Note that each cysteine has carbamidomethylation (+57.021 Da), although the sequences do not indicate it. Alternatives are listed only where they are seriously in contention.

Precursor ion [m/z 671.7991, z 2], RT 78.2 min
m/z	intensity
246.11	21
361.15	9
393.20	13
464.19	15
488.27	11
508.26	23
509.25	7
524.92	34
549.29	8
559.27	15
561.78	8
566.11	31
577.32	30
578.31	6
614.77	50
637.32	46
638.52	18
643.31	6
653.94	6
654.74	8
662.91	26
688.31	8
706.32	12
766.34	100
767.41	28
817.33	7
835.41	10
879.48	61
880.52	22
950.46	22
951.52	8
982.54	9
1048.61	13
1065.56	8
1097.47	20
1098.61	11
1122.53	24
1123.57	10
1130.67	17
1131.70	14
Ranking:
#1 GYGDALEEFDAR: 0.99
Explained intensity: 75% | Backbone bonds with an ion: 10 of 11 | From protein: Phosphopentomutase (deoB, A0A7W0BYD9) | Position in protein: 298-309
Interpreted peaks:
246.11 y2
361.15 y3
393.20 b4
464.19 b5
508.26 y4
509.25 y4 isotope
549.29 a6
559.27 b6-H2O
561.78 y10 2+
577.32 b6
578.31 b6 isotope
637.32 y5
643.31 y11 2+
662.91 p-H2O 2+
688.31 b7-H2O
706.32 b7
766.34 y6
767.41 y6 isotope
817.33 b8-H2O
835.41 b8
879.48 y7
880.52 y7 isotope
950.46 y8
951.52 y8 isotope
982.54 b9
1065.56 y9
1097.47 b10
1098.61 b10 isotope
1122.53 y10
1123.57 y10 isotope

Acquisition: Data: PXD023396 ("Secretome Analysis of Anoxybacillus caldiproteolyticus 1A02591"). Taxon: Thermaerobacillus caldiproteolyticus. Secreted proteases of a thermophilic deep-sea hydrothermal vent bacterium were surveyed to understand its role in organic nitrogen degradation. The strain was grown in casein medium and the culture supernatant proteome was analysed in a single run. Sample details: strain: 1A02591; material: culture supernatant (secretome); medium: casein medium (0.3% casein, 0.2% yeast extract, artificial seawater, pH 7.5); time: 12 h growth at 55°C; extract: TCA/acetone precipitated proteins, trypsin digest; genome: JAEILW000000000. Protein digestion was performed with trypsin. MS instrument: LTQ Orbitrap Elite | fragmentation: CID. Fragments were measured at unit resolution, so match them within 0.5 m/z.